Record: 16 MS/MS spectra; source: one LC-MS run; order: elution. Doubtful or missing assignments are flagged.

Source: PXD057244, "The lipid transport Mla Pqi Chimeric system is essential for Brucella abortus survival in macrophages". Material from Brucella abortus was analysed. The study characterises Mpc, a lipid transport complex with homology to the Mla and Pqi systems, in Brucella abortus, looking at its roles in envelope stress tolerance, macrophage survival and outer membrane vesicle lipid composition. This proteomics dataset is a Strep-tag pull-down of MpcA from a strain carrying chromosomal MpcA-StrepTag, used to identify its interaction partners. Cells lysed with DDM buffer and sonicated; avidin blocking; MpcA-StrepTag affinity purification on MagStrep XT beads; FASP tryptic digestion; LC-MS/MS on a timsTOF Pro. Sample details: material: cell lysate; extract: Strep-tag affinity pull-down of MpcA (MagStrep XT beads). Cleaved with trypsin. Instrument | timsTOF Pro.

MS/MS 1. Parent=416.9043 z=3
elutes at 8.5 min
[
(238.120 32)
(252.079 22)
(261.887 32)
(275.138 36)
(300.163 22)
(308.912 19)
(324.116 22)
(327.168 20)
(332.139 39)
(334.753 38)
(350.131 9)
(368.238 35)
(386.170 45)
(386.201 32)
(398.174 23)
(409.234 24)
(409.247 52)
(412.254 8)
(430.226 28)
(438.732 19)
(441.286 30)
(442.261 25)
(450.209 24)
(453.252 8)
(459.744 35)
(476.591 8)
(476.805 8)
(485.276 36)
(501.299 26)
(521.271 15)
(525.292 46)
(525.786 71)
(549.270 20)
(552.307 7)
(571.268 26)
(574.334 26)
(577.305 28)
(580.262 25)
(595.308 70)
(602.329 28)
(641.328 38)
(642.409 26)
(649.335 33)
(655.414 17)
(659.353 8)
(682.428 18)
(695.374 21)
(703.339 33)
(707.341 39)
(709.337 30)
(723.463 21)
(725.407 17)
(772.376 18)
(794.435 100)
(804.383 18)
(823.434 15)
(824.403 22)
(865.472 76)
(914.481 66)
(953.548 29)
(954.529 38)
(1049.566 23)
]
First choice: AKPSAAKGEYVK (prob. 90%)
Calculated monoisotopic mass: 1247.6874 Da; Organism: Brucella abortus
Ions assigned: y3 = 409.247 | y5 = 595.308 | y7 = 794.435 | y8 = 865.472 | y10 = 1049.566 | y10^2+ = 525.292 | y5-H2O = 577.305 | b9-NH3 = 823.434 | PSAA internal = 327.168 | AKGE internal = 386.201

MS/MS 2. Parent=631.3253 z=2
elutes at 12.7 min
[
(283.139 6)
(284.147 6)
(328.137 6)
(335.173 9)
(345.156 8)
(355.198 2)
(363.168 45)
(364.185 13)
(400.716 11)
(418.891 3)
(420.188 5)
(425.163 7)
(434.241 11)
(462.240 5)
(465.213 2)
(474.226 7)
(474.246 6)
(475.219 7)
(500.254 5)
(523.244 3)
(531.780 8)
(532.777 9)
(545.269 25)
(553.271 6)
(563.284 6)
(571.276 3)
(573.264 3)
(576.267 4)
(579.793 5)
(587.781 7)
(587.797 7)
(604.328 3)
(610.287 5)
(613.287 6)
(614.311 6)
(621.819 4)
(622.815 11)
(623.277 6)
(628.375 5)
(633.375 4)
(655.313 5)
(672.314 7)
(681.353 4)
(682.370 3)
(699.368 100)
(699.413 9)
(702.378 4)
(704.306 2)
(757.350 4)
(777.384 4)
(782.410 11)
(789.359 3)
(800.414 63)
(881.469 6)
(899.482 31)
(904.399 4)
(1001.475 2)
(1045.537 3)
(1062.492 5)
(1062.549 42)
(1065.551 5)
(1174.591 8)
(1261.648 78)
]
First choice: AQYVTPPDDKK (prob. 90%)
Calculated monoisotopic mass: 1260.6350 Da; Organism: Brucella abortus
Ions assigned: y6 = 699.368 | y7 = 800.414 | y7^2+ = 400.716 | y8 = 899.482 | y9 = 1062.549 | y9^2+ = 531.780 | b3 = 363.168 | b4 = 462.240 | b5 = 563.284 | y6-H2O = 681.353 | y7-H2O = 782.410 | y8-H2O = 881.469 | y9-NH3 = 1045.537 | b3-H2O = 345.156 | b5-H2O = 545.269 | a3 = 335.173 | a4 = 434.241 | precursor-NH3^2+ = 622.815 | precursor = 1261.648

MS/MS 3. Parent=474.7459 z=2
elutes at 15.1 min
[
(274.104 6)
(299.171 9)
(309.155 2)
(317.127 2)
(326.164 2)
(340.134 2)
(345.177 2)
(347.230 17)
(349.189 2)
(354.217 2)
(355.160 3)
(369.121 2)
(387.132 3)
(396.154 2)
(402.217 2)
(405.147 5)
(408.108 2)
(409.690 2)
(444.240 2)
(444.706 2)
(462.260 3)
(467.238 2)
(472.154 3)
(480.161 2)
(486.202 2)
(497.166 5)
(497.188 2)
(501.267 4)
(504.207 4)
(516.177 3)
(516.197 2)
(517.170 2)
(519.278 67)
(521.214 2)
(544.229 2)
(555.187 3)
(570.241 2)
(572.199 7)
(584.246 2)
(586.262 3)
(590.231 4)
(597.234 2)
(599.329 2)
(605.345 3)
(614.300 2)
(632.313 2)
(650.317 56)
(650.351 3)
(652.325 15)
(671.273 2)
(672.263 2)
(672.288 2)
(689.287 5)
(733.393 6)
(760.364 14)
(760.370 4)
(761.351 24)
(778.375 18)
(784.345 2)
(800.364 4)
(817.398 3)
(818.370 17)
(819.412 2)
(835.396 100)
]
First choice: LGQMGDTVK (prob. 99%)
Calculated monoisotopic mass: 947.4746 Da; Organism: Brucella abortus
Ions assigned: y3 = 347.230 | y4 = 462.260 | y5 = 519.278 | y6 = 650.317 | y7 = 778.375 | y8 = 835.396 | b3 = 299.171 | y4-H2O = 444.240 | y5-H2O = 501.267 | y6-H2O = 632.313 | y7-H2O = 760.364 | y7-NH3 = 761.351 | y8-NH3 = 818.370 | y8-NH3^2+ = 409.690 | b6-H2O = 584.246 | GDT internal = 274.104 | GQM internal = 317.127

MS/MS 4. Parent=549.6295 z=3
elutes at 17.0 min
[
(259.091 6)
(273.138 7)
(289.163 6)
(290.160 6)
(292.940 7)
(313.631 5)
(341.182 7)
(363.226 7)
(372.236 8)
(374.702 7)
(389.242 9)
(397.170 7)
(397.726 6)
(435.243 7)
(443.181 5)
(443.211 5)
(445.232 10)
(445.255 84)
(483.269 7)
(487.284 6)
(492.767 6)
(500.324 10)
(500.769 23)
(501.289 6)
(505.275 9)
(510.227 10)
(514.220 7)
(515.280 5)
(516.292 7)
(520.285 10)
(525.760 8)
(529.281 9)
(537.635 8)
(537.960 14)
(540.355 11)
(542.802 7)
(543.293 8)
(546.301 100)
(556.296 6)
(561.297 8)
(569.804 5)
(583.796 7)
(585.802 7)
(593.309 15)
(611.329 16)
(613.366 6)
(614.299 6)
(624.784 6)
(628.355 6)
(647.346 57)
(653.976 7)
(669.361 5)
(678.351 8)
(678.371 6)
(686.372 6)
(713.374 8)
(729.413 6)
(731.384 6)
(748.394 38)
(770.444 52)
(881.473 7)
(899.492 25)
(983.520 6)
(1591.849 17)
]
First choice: AAIKGVTEETTTGVNR (prob. 90%)
Calculated monoisotopic mass: 1645.8635 Da; Organism: Brucella abortus
Ions assigned: y2 = 289.163 | y4 = 445.255 | y5 = 546.301 | y6 = 647.346 | y7 = 748.394 | y7^2+ = 374.702 | b6 = 540.355 | b8 = 770.444 | b9 = 899.492 | b10^2+ = 500.769 | y5-NH3 = 529.281 | b9-H2O = 881.473 | b10-NH3 = 983.520 | b12-NH3^2+ = 593.309 | EE internal = 259.091

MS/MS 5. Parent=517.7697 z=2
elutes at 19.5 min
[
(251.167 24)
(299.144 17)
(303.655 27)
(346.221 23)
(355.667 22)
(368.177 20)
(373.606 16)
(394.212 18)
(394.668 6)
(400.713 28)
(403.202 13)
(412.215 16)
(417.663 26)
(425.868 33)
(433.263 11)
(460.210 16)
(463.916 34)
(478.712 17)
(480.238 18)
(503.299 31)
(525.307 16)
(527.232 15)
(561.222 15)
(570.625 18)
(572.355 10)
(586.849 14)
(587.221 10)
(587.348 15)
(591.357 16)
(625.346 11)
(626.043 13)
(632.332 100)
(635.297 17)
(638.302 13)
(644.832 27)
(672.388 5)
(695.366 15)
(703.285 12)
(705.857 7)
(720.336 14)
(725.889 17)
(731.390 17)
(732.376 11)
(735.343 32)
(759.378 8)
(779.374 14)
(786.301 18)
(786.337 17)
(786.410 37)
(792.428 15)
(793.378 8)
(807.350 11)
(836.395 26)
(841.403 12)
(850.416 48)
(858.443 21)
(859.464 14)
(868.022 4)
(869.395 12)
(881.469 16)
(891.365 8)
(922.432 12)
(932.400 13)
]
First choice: IAAM[Oxidation]ESAGIR (prob. 90%)
Calculated monoisotopic mass: 1033.5226 Da; Organism: Brucella abortus
Ions assigned: y5 = 503.299 | y6 = 632.332 | y7 = 779.374 | y8 = 850.416 | b4 = 403.202 | y8-CH4SO = 786.410

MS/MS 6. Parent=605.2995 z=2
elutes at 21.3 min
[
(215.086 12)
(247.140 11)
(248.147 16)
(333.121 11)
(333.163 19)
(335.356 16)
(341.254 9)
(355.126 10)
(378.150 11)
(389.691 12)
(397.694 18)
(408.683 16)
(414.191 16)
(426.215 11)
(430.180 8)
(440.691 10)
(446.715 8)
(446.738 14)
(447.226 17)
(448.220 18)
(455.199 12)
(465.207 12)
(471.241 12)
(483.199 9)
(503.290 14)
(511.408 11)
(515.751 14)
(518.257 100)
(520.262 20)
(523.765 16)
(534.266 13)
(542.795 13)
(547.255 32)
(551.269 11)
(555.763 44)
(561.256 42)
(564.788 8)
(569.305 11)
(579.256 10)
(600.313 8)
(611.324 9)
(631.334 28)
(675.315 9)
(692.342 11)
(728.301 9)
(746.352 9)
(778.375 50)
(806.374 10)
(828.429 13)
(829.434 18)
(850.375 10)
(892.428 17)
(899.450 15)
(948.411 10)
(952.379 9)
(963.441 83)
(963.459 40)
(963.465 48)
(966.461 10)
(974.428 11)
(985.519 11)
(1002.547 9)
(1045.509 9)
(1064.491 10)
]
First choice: VFANM[Oxidation]IANDAK (prob. 99%)
Calculated monoisotopic mass: 1208.5860 Da; Organism: Brucella abortus
Ions assigned: y4 = 447.226 | y5 = 518.257 | y6 = 631.334 | y7 = 778.375 | y7^2+ = 389.691 | y8 = 892.428 | y8^2+ = 446.715 | y9 = 963.459 | y10^2+ = 555.763 | b2 = 247.140 | b5 = 579.256 | b6 = 692.342 | y10-CH4SO^2+ = 523.765 | y10-NH3^2+ = 547.255 | b5-H2O = 561.256 | b6-NH3 = 675.315 | b7-NH3 = 746.352 | b9-H2O = 974.428 | ANM[Oxidation] internal = 333.121

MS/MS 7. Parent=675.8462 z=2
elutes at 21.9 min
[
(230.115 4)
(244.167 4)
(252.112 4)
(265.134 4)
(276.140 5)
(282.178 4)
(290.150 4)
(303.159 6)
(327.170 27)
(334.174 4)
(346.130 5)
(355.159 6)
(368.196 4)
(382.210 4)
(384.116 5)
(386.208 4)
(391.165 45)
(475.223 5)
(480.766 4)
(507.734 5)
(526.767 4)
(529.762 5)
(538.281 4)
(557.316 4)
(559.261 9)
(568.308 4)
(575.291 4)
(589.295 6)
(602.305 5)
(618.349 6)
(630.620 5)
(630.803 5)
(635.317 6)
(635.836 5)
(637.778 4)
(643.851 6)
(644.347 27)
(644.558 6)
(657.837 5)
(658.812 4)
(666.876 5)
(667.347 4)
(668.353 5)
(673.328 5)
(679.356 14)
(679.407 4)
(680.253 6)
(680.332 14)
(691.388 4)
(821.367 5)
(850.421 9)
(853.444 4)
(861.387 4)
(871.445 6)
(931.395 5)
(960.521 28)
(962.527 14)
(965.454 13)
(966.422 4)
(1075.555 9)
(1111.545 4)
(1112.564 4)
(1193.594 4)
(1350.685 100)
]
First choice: M[Oxidation]KDPAITGAFQR (prob. 90%)
Calculated monoisotopic mass: 1349.6762 Da; Organism: Brucella abortus
Ions assigned: y6 = 679.356 | y9 = 960.521 | y9^2+ = 480.766 | y10 = 1075.555 | y10^2+ = 538.281 | b2 = 276.140 | b3 = 391.165 | b5 = 559.261 | y10-NH3^2+ = 529.762 | b3-CH4SO = 327.170 | precursor-CH4SO^2+ = 643.851 | precursor = 1350.685 | TGA internal = 230.115

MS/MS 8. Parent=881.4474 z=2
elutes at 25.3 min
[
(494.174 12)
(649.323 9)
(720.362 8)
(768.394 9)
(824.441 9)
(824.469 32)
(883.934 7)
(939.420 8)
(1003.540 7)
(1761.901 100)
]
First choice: YDKEIAAM[Oxidation]PPQVEVR (prob. 60%)
Ions assigned: y7 = 824.469 | b5 = 649.323 | b6 = 720.362

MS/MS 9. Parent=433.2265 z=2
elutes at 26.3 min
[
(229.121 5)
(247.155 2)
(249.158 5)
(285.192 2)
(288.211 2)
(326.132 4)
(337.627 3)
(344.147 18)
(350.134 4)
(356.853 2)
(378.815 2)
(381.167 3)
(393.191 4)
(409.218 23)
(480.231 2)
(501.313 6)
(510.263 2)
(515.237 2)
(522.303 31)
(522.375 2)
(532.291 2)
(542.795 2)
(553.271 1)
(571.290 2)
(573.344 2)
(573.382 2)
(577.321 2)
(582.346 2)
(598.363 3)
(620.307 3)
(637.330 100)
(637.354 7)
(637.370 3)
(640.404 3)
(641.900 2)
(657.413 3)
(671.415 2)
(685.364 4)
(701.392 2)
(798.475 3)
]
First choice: DLDIYAR (prob. 95%)
Calculated monoisotopic mass: 864.4341 Da; Organism: Brucella abortus
Ions assigned: y3 = 409.218 | y4 = 522.303 | y5 = 637.330 | b2 = 229.121 | b3 = 344.147 | y5-NH3 = 620.307 | b3-H2O = 326.132

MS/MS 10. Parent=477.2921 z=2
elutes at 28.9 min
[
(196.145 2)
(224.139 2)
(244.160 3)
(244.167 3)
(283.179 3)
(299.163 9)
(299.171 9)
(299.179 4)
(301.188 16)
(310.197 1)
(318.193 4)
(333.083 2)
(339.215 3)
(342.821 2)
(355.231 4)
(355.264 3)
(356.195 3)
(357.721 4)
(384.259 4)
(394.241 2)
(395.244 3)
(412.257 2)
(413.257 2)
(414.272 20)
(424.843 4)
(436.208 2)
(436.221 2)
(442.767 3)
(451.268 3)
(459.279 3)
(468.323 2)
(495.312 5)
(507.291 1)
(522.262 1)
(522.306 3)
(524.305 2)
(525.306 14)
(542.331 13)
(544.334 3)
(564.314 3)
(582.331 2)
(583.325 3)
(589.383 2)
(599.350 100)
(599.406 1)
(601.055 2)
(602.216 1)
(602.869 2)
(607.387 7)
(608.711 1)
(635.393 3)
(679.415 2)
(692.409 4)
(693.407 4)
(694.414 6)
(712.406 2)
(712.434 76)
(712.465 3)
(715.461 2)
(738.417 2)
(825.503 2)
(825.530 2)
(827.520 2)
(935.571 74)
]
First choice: QLLGQLGPK (prob. 99%)
Calculated monoisotopic mass: 952.5706 Da; Organism: Brucella abortus
Ions assigned: y2 = 244.167 | y3 = 301.188 | y4 = 414.272 | y5 = 542.331 | y6 = 599.350 | y7 = 712.434 | y8 = 825.530 | y8^2+ = 413.257 | b3 = 355.231 | b4 = 412.257 | y3-H2O = 283.179 | y5-NH3 = 525.306 | y6-NH3 = 582.331 | b2-H2O = 224.139 | b4-H2O = 394.241 | b5-H2O = 522.306 | b6-H2O = 635.393 | b7-H2O = 692.409 | a4 = 384.259 | LGQ internal = 299.171 | GQLG internal = 356.195

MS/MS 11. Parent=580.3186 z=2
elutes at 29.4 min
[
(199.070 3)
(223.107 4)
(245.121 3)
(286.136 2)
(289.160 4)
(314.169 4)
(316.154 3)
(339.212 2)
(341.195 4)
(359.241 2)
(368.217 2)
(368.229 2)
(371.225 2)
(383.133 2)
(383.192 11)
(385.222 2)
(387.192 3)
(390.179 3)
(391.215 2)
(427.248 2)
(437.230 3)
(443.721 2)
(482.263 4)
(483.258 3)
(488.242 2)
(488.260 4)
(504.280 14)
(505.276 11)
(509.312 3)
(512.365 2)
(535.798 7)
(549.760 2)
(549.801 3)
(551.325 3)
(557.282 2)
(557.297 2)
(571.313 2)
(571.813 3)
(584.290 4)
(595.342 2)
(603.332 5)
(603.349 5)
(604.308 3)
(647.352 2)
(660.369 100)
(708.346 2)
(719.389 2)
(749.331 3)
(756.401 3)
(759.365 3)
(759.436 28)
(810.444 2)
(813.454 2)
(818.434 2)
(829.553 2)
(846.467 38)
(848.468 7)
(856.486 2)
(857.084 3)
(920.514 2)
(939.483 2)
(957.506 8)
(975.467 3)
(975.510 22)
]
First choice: ALESVGVLESR (prob. 99%)
Calculated monoisotopic mass: 1158.6245 Da; Organism: Brucella abortus
Ions assigned: y4 = 504.280 | y5 = 603.349 | y6 = 660.369 | y7 = 759.436 | y8 = 846.467 | y9 = 975.510 | y9^2+ = 488.260 | b3 = 314.169 | b6 = 557.297 | y2-NH3 = 245.121 | y9-H2O = 957.506 | y10-H2O^2+ = 535.798 | b4-H2O = 383.192 | b5-H2O = 482.263 | precursor-H2O^2+ = 571.313 | precursor-NH3^2+ = 571.813

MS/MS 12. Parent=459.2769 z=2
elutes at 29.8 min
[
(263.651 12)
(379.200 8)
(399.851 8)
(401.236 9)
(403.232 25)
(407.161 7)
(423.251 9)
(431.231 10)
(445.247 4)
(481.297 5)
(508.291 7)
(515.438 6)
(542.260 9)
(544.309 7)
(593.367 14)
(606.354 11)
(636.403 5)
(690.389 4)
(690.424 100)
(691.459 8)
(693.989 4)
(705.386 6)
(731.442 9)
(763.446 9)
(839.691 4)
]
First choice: VQPLGYLK (prob. 90%)
Calculated monoisotopic mass: 916.5382 Da; Organism: Brucella abortus
Ions assigned: y5 = 593.367 | y6 = 690.424 | y7-NH3^2+ = 401.236 | PLGY internal = 431.231

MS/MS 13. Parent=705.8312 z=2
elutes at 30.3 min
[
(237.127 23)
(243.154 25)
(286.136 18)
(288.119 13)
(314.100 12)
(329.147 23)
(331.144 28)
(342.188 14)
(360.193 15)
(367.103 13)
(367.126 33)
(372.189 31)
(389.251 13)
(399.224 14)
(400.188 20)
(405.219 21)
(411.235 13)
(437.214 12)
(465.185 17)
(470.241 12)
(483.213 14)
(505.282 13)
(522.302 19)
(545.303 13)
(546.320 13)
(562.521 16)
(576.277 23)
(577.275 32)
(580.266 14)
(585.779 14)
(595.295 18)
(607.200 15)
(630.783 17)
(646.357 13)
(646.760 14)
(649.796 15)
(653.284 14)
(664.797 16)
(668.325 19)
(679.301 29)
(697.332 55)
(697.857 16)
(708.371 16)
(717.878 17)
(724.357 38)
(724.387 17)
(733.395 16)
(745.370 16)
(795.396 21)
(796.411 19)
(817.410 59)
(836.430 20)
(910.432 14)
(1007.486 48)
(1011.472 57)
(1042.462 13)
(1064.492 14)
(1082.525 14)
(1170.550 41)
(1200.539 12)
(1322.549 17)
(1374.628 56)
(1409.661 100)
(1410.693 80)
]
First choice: VNDATDADSLFSR (prob. 99%)
Calculated monoisotopic mass: 1409.6423 Da; Organism: Brucella abortus
Ions assigned: y4 = 522.302 | y6 = 724.357 | y7 = 795.396 | y8 = 910.432 | y9 = 1011.472 | y10 = 1082.525 | b3 = 329.147 | b4 = 400.188 | y4-NH3 = 505.282 | y10-H2O = 1064.492 | b5-H2O = 483.213 | a4 = 372.189

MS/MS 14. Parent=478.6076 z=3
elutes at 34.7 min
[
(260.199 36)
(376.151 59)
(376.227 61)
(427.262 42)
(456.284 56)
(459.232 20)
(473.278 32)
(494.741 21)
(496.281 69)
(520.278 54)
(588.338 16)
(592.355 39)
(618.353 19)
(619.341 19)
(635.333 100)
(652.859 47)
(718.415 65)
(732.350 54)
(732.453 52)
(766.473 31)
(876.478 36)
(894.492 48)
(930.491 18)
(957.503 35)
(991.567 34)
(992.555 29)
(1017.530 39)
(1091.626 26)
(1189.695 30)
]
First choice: LMVVVEKYPDLK (prob. 90%)
Calculated monoisotopic mass: 1432.8000 Da; Organism: Brucella abortus
Ions assigned: y2 = 260.199 | y5 = 635.333 | y8^2+ = 496.281 | y10 = 1189.695

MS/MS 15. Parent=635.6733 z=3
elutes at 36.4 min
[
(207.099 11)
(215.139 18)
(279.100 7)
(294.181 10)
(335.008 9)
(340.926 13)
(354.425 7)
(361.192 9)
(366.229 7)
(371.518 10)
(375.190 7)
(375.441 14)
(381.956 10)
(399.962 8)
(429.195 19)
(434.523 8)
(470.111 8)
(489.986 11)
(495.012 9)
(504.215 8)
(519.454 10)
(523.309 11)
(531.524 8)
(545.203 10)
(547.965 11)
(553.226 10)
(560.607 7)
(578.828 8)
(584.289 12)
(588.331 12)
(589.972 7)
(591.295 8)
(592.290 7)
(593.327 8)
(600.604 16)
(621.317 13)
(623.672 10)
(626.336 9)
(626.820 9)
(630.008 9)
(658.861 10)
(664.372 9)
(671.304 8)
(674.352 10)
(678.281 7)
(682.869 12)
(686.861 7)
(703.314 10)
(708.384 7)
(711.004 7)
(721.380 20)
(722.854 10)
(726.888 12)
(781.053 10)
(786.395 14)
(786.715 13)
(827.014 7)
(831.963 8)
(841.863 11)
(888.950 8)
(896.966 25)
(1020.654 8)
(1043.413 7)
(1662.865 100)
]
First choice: LEDALLSGDKQAAEVAFK (prob. 90%)
Calculated monoisotopic mass: 1903.9891 Da; Organism: Brucella abortus
Ions assigned: y2 = 294.181 | y5 = 593.327 | y6 = 664.372 | y16 = 1662.865 | b4 = 429.195 | b12^2+ = 621.317 | a2 = 215.139

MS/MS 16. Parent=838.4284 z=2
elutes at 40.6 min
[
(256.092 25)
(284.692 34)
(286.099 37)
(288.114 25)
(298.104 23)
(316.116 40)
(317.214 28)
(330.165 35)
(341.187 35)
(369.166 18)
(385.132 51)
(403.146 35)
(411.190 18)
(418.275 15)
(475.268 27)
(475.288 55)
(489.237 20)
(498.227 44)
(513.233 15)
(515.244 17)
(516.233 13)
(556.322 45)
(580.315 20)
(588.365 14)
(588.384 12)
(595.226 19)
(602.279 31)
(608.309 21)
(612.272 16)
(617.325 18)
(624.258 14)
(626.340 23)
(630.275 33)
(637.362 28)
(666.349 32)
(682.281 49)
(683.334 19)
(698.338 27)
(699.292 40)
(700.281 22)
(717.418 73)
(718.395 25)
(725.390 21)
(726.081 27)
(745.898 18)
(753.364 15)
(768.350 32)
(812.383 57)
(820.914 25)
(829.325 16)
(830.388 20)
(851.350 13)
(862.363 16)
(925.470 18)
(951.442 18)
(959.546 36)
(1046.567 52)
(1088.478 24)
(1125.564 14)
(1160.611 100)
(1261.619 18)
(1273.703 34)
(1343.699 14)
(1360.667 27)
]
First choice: EDASINLQAVVEMTR (prob. 90%)
Calculated monoisotopic mass: 1674.8247 Da; Organism: Brucella abortus
Ions assigned: y9 = 1046.567 | y10 = 1160.611 | y11 = 1273.703 | y11^2+ = 637.362 | b3 = 316.116 | b4 = 403.146 | b5 = 516.233 | b6 = 630.275 | y12-NH3 = 1343.699 | b3-H2O = 298.104 | b4-H2O = 385.132 | b5-H2O = 498.227 | b6-H2O = 612.272 | a3 = 288.114 | a6 = 602.279